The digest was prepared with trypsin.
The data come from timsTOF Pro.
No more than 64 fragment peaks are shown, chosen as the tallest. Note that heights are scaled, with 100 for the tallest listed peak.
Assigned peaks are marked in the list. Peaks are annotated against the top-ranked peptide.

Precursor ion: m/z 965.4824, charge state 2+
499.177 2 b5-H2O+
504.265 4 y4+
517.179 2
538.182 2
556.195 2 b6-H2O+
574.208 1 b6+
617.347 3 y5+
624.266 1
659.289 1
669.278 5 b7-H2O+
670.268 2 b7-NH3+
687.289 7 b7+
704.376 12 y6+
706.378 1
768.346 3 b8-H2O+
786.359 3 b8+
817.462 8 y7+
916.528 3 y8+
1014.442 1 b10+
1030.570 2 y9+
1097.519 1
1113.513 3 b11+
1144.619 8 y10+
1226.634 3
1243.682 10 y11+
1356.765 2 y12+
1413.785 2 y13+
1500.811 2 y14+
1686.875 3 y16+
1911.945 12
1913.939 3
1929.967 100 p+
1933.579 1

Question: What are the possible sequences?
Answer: ENDASGIVNNVLSLDEIK - very high

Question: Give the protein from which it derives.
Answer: AMP-activated protein kinase glycogen-binding domain-containing protein (PDIGIT_LOCUS15635, A0A9W4USU9), residues 190 to 207.

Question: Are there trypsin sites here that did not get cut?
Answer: No, none.

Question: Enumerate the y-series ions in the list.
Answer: y4, y5, y6, y7, y8, y9, y10, y11, y12, y13, y14 and y16.